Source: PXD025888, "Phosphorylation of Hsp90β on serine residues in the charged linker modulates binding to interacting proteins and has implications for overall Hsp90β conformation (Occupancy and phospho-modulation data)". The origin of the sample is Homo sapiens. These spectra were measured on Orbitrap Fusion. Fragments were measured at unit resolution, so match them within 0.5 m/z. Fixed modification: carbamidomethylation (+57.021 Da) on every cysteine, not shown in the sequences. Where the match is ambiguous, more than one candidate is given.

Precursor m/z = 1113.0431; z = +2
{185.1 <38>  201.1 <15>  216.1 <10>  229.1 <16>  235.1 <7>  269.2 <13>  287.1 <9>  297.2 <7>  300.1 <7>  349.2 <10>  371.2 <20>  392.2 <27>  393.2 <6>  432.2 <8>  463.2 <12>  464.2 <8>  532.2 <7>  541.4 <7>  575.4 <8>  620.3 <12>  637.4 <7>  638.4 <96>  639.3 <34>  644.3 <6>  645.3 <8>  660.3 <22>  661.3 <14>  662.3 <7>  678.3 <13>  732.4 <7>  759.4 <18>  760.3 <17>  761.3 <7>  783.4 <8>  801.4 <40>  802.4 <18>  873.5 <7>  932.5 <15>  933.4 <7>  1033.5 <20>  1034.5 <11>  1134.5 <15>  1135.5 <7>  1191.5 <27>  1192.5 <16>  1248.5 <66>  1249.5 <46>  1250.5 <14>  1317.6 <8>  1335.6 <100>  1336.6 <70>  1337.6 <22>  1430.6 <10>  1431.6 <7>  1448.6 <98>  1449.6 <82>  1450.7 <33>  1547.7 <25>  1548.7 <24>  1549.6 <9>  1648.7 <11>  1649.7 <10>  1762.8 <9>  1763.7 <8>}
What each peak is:
mz,ion
1335.6,y13
1448.6,y14
638.4,y6
1449.6,y14 13C
1336.6,y13 13C
1248.5,y12
1249.5,y12 13C
801.4,y7
185.1,y1
639.3,y6 13C
392.2,b3
1191.5,y11
1547.7,y15
1548.7,y15 13C
660.3,b6-18
371.2,y3
1033.5,y9
802.4,y7 13C
759.4,b7-18
229.1,b2
932.5,y8
1134.5,y10
201.1,a2
678.3,b6
620.3,y6-18
463.2,b4
1648.7,y16
1034.5,b10
1649.7,y16 13C
1430.6,y14-18
1762.8,y17
783.4,y7-18
1317.6,y13-18
1763.7,y17 13C
1135.5,y10 13C
873.5,b8-17
300.1,y2
933.4,y8 13C
541.4,y5
393.2,b3 13C
Proposed sequence: DLYANTVLSGGTTMYPGIADR[+10.0083] (secure)
Formula: C90[13C]6H151N21[15N]4O33S
Share of listed intensity explained: 81%
Neutral mass: 2224.072 Da
Residues the ladder does not order: D1-L2, G17-I18